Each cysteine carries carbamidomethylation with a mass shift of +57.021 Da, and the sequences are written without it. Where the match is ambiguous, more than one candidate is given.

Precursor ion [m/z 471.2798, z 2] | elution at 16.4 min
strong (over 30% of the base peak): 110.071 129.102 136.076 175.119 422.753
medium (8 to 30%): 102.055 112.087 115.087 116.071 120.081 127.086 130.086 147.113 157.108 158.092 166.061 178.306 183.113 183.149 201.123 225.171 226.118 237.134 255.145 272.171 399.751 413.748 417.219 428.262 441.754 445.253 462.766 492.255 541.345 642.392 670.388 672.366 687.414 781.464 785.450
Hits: {"RLTLGERP": 0.98}
Modifications: none
Calculated monoisotopic mass: 940.5454 Da
Error: -0.4 ppm
Intensity explained: 29%
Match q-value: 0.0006
Protein match: Phosphonoacetaldehyde hydrolase (O3P69_016622, A0AAW0SXM9)
Location: 284-291
Species: Scylla paramamosain
Precursor neutral mass: 940.545 Da
Residues the ladder does not order: T3-G5
Peak annotations: imm. E 102.055, imm. R-NH3 112.087, y1 116.071, y2-NH3 255.145, y2 272.171, b7 2+ 413.748, p-NH3 2+ 462.766, b5 541.345, a6 642.392, b6 670.388, y6 672.366, y7 785.450

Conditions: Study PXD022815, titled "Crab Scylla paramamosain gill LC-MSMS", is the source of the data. The material is from Scylla paramamosain. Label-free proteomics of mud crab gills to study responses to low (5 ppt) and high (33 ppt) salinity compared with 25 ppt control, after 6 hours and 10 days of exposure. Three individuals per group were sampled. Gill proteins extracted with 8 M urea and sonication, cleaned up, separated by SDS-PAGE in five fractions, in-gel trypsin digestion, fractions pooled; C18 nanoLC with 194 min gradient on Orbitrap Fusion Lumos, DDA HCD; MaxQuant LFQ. Protease for the digest: trypsin. The fragmentation method was HCD, and the measurements were made on Orbitrap Fusion Lumos.